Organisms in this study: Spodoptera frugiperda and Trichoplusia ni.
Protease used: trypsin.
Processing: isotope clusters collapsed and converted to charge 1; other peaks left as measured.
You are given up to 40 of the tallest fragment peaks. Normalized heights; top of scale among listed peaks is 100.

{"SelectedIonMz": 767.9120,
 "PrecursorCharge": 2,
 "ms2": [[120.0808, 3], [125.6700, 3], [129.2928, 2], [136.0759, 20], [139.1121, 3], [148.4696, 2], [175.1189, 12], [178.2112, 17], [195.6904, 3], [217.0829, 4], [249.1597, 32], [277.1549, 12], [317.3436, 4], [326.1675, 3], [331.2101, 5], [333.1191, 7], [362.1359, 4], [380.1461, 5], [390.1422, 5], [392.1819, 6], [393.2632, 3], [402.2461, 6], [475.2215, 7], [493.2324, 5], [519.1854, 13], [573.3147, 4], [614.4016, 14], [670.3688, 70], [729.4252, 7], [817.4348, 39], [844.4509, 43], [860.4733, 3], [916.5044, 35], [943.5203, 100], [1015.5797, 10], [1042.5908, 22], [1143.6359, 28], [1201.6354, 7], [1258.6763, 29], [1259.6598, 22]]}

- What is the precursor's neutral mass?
  1533.809 Da, which is the difference m/z − 1.00728 multiplied by 2.

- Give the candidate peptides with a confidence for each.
  LYN[+0.9840]TVVDDVIAGVR (prob. 99%)

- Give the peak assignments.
  m/z 136.08: imm(Y)
m/z 175.12: y1
m/z 217.08: int(N[+0.9840]T)
m/z 249.16: a2
m/z 277.15: b2
m/z 331.21: y3
m/z 362.14: int(YN[+0.9840]T-18)
m/z 380.15: int(YN[+0.9840]T)
m/z 392.18: b3
m/z 402.25: y4
m/z 475.22: b4-18
m/z 493.23: b4
m/z 614.40: y6
m/z 729.43: y7
m/z 844.45: y8
m/z 943.52: y9
m/z 1042.59: y10
m/z 1143.64: y11

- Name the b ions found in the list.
  b2, b3 and b4.

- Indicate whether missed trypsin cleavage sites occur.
  No, none.

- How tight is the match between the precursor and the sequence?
  A theoretical m/z of 767.9092 puts the error at +3.6 ppm.

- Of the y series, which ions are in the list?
  y1, y3, y4, y6, y7, y8, y9, y10 and y11.